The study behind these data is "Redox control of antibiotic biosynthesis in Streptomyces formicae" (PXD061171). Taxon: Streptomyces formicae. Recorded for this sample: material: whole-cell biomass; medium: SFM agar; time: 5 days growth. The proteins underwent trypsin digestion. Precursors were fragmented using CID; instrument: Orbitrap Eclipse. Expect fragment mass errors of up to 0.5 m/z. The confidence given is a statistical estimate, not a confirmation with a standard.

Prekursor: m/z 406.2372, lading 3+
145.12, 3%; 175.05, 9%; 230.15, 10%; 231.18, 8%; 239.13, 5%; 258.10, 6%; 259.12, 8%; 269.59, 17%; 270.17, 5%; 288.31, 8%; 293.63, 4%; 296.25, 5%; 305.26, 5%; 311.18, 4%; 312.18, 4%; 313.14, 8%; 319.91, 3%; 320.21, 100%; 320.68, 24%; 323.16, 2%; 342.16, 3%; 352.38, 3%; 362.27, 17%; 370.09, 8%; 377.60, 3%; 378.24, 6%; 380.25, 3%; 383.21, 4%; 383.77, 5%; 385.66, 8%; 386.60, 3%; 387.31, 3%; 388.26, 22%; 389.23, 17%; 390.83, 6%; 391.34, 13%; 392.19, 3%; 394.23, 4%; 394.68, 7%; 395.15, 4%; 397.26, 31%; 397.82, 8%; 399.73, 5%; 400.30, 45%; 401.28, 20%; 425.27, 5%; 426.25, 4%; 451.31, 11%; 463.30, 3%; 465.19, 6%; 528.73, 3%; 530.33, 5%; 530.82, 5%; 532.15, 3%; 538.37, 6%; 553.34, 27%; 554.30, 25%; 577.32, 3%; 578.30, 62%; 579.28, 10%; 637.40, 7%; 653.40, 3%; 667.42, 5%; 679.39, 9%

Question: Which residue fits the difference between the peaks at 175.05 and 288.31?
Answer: The residue matching the gap of 113.26 is leucine or isoleucine (L/I), residue mass 113.08.

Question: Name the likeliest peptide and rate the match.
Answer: [TMTpro]-SADTHLLR
P(correct): 99%
Also possible: none

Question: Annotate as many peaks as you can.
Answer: 320.21 (y5++) | 578.30 (b3+) | 400.30 (prec-H2O+++) | 401.28 (y3+) | 269.59 (y4++) | 579.28 (b3+ iso1) | 679.39 (b4+) | 175.05 (y1+) | 288.31 (y2+) | 538.37 (y4+) | 463.30 (b2+)

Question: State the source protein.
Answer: L-cysteine desulfhydrase Cds1 (cds1, A0ABY3WN35), residues 37 to 44.

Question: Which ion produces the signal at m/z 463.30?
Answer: Identity of m/z 463.30: b2+ - the first 2 residues (SA), charge 1+.

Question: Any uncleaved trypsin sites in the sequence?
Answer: It has none.